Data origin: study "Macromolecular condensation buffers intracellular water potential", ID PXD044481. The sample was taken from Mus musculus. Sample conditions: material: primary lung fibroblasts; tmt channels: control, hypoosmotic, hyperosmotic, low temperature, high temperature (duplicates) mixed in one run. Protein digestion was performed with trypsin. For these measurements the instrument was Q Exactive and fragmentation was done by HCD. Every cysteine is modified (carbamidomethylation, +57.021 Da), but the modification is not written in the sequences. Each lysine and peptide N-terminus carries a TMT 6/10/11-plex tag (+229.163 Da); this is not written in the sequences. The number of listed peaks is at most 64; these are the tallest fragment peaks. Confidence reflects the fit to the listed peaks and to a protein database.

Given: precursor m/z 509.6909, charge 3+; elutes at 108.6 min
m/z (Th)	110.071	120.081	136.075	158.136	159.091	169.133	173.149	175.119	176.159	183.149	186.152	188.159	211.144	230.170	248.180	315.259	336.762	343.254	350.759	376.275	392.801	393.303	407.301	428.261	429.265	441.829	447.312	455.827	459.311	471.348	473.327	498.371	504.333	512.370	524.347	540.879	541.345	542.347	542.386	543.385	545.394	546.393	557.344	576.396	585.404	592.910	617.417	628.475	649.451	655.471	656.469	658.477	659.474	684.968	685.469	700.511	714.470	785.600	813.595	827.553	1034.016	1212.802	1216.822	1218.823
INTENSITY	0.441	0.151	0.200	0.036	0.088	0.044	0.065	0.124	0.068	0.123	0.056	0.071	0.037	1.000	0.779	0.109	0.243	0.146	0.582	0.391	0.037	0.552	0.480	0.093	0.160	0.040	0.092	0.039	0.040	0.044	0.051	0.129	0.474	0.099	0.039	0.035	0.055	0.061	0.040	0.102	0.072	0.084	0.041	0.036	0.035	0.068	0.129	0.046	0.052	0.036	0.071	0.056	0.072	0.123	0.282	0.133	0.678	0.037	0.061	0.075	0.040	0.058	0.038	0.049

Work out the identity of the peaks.
| m/z | ion |
|---|---|
| 230.17 | tag ion |
| 714.47 | y5 |
| 350.76 | b2²⁺ |
| 407.30 | b3²⁺ |
| 504.33 | y3 |
| 376.28 | y1 |
| 343.25 | b1 |
| 700.51 | b2 |
| 617.42 | y4 |
| 315.26 | a1 |
| 512.37 | b5²⁺ |
| 447.31 | y2 |
| 827.55 | y6 |
| 592.91 | y7²⁺ |
| 813.60 | b3 |
| 455.83 | b4²⁺ |
| 785.60 | a3 |
| 576.40 | b7²⁺ |
| 540.88 | b6²⁺ |

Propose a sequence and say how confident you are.
- LKIPIGAK (99%)

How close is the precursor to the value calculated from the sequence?
The m/z calculates to 509.6915, so the error is -1.3 ppm.

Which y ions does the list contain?
y1, y2, y3, y4, y5, y6 and y7.

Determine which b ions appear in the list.
b1, b2, b3, b4, b5, b6 and b7.

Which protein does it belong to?
F-box only protein 38 (Fbxo38, Q8BMI0), residues 183 to 190.